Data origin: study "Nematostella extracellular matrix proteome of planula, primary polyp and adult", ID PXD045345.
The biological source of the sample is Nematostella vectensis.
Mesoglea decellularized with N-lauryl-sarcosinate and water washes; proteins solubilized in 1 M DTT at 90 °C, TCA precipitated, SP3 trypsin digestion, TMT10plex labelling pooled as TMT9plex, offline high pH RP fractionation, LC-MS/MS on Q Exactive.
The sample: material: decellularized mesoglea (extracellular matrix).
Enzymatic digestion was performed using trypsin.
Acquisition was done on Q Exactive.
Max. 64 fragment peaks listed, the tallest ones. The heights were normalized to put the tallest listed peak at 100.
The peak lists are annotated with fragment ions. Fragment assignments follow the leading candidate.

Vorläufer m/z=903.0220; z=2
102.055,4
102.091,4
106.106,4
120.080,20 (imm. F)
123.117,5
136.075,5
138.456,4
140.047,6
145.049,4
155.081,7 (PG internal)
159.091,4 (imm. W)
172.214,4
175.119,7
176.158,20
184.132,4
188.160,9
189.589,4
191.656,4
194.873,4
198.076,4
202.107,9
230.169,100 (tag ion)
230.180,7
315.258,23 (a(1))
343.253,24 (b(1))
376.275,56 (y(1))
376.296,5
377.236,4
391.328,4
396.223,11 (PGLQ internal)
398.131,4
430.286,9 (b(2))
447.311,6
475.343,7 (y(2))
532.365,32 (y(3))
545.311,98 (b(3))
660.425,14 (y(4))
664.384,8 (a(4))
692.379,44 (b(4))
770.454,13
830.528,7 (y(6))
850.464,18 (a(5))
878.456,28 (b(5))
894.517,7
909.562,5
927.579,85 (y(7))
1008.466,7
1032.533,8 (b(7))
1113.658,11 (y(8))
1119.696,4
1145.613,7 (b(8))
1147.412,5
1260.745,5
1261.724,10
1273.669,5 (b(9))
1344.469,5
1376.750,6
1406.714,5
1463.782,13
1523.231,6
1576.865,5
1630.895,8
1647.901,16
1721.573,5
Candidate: [+229.1629]-ISDFWPGLQGVK[+229.1629] (confidence 0.99)
Modified residues: a TMT 6/10/11-plex tag on the N-terminus and a TMT 6/10/11-plex tag on K12
Chemical formula: C80[13C]8H135N17[15N]2O21
Bonds covered: 11 of 11
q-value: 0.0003
Protein match: Peptidase metallopeptidase domain-containing protein (NEMVEDRAFT_v1g32224, A7RJ23)
Residues: 339-350